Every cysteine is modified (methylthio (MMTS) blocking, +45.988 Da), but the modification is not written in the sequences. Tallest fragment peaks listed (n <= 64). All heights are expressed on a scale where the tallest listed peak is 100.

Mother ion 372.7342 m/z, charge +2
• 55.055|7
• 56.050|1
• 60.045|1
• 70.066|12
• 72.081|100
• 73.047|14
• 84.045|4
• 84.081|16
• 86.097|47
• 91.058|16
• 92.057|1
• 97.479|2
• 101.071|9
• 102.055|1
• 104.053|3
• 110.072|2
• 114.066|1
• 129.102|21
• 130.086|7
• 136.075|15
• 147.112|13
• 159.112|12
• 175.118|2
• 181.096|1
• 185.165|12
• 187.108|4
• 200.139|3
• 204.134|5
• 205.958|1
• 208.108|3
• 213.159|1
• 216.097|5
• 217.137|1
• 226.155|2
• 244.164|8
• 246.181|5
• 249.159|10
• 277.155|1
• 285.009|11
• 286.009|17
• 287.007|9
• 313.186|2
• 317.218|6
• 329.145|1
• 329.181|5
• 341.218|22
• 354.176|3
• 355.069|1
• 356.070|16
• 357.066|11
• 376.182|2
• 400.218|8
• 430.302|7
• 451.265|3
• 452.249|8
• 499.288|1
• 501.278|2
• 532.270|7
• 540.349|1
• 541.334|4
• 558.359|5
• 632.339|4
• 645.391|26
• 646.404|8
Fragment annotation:
72.081	imm V
86.097	imm L/I
645.391	y6
129.102	y1-H2O
84.081	imm K-NH3
147.112	y1
159.112	a2
101.071	imm Q
400.218	internal SQLA
430.302	y4
130.086	y1-NH3
317.218	y3
246.181	y2
329.181	internal SQL
558.359	y5
216.097	internal SQ
187.108	b2
84.045	imm Q-NH3
541.334	y5-NH3
313.186	internal QLA
60.045	imm S
499.288	b5
Shortlist:
* VSQLAVK (prob. 0.99)
PTMs: none
Chemical formula: C33H61N9O10
Calculated monoisotopic mass: 743.4541 Da
Mass error: -0.4 ppm
Explained intensity: 55%
Backbone bonds with an ion: 6 of 6
From protein: Coatomer subunit alpha (COP1, P53622)
Position in protein: 487-493
Species: Saccharomyces cerevisiae
Residues whose order the peaks leave open: none

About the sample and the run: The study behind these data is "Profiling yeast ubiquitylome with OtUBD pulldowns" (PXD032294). Species: Saccharomyces cerevisiae. Digest: trypsin. The spectra were recorded on Q Exactive.